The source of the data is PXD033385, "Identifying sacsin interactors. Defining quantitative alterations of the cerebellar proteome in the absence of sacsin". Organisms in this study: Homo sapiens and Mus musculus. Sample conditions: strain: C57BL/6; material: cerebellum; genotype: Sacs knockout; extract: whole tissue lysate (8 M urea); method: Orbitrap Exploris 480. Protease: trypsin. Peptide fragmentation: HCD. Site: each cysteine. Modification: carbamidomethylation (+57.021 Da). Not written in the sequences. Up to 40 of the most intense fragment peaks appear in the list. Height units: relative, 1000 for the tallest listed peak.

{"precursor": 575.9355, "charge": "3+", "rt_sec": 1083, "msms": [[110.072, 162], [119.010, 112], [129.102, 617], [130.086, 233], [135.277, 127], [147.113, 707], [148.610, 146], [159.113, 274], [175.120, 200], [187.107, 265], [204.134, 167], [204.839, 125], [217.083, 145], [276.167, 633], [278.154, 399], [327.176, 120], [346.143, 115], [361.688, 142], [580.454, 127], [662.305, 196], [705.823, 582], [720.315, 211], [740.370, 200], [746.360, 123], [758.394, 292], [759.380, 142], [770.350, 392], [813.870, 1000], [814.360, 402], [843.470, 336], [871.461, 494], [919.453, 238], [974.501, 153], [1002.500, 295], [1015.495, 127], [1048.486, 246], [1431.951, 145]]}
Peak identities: 129.102 [y1-H2O]; 130.086 [y1-NH3]; 147.113 [y1]; 159.113 [a2]; 187.107 [b2]; 204.134 [y2]; 217.083 [internal SE]; 662.305 [y12++]; 705.823 [y13++]; 720.315 [y7]; 770.350 [y14++]; 813.870 [y15++]; 919.453 [y9]; 1048.486 [y10]
Leading candidate: VSESFQEAKDDSAQGK [firm, 99%]
Modified residues: none; Molecular formula: C71H112N20O30; Calculated mass: 1724.7853 Da; Explained intensity: 51%; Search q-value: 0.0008; Precursor neutral mass: 1724.785 Da; Specificity: one end was not made by the enzyme; Residues the ladder does not order: F5-Q6, A8-K9, D10-Q14